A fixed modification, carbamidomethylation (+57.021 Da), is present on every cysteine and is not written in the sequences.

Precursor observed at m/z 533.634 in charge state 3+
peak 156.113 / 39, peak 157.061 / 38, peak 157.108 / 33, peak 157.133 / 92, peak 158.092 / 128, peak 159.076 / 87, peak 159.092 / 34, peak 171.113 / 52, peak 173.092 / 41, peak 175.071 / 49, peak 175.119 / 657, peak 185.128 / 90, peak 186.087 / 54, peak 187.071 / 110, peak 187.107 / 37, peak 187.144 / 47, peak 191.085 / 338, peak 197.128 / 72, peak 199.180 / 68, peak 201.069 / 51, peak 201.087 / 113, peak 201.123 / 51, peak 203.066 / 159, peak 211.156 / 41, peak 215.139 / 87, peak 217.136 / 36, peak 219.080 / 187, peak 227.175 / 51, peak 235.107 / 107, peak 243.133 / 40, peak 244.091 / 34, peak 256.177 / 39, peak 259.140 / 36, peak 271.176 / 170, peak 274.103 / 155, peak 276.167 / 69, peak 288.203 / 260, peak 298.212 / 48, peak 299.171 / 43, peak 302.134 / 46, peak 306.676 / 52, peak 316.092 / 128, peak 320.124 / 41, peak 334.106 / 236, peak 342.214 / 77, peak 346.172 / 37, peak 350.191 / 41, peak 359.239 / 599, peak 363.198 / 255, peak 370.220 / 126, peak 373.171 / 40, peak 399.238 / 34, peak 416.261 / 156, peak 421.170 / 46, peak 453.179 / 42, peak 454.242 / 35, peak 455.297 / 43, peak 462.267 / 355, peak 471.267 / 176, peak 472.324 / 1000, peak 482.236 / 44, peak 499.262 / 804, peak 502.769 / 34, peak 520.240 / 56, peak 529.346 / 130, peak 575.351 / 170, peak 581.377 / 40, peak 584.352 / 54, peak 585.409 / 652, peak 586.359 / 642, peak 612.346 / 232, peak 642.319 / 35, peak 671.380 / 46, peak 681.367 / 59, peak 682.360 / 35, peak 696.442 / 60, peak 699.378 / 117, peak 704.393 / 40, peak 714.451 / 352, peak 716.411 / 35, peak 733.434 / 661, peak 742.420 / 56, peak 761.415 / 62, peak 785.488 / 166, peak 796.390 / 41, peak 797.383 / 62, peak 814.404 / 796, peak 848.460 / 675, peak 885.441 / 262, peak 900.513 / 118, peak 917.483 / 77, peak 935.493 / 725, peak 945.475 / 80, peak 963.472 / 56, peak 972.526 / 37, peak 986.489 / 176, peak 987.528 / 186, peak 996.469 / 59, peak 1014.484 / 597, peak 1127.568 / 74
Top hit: RVNELSDAEILAIR - firm
Modified residues: none
Elemental formula: C68H119N21O23
Matched intensity: 59%
Bond coverage: 12 of 13
Protein's organism: Ruegeria pomeroyi
Peak identities: 157.11: y1-H2O, 157.13: int. LA-CO, 158.09: y1-NH3, 159.08: int. DA-CO, 173.09: int. AE-CO, 175.07: int. SD-CO, 175.12: y1, 185.13: int. LA, 187.07: int. DA, 199.18: int. IL-CO, 201.09: int. AE, 201.12: int. LS, 203.07: int. SD, 215.14: int. EL-CO, 227.18: int. IL, 243.13: int. EL, 244.09: int. NE, 256.18: b2, 271.18: y2-NH3, 274.10: int. SDA, 288.20: y2, 298.21: int. ILA, 306.68: b5^2, 342.21: y3-NH3, 350.19: b6^2, 359.24: y3, 370.22: b3, 455.30: y4-NH3, 471.27: a4, 472.32: y4, 482.24: b4-NH3, 499.26: b4, 584.35: a5, 585.41: y5, 612.35: b5, 671.38: a6, 681.37: b6-H2O, 696.44: y6-H2O, 699.38: b6, 714.45: y6, 785.49: y7, 796.39: b7-H2O, 797.38: b7-NH3, 814.40: b7, 885.44: b8, 900.51: y8, 986.49: a9, 996.47: b9-H2O, 1014.48: b9, 1127.57: b10
Likely also present: VSDAFLDSGEIVSTR [z=3] - 187.11: b2, 276.17: y2, 302.13: b3, 363.20: y3, 373.17: b4, 462.27: y4, 520.24: b5, 575.35: y5, 704.39: y6, 761.42: y7, 963.47: y9

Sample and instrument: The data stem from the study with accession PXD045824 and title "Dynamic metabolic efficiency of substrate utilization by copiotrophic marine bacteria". The study's record names Alteromonas macleodii and Ruegeria pomeroyi DSS-3. The sample: strain: DSS-3; material: cells; medium: glucose + acetate. The peptides come from proteins digested with trypsin. The mass spectrometer was Orbitrap Fusion.